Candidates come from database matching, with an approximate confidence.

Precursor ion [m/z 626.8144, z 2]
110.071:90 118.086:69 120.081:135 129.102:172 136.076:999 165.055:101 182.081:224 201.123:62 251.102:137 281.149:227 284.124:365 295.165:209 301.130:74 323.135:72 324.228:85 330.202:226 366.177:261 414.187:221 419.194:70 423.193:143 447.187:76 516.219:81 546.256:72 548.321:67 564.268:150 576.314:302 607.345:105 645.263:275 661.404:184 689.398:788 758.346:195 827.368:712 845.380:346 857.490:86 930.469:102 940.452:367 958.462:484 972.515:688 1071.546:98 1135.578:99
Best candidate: HYSQELSLLY (0.99)
PTMs: none | Calculated monoisotopic mass: 1251.6136 Da | Precursor error: +0.6 ppm | Bond coverage: 7 of 9 | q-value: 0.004 | Measured neutral mass: 1251.614 Da
Marked peaks: 110.071 (imm. H), 136.076 (imm. Y), 182.081 (y1), 201.123 (int. LS), 251.102 (int. YS), 295.165 (y2), 301.130 (b2), 323.135 (b5++), 414.187 (b7-H2O++), 423.193 (b7++), 516.219 (b4), 645.263 (b5), 758.346 (b6), 827.368 (b7-H2O), 845.380 (b7), 930.469 (a8), 940.452 (b8-H2O), 958.462 (b8), 1071.546 (b9)

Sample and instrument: The sample was obtained from Homo sapiens. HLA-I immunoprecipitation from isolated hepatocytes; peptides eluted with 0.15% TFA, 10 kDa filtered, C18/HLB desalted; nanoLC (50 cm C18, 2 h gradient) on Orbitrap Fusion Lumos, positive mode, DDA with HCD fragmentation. A protease was not used on the sample before the peptides were measured. Tandem mass spectra were obtained on Orbitrap Fusion Lumos by means of HCD fragmentation.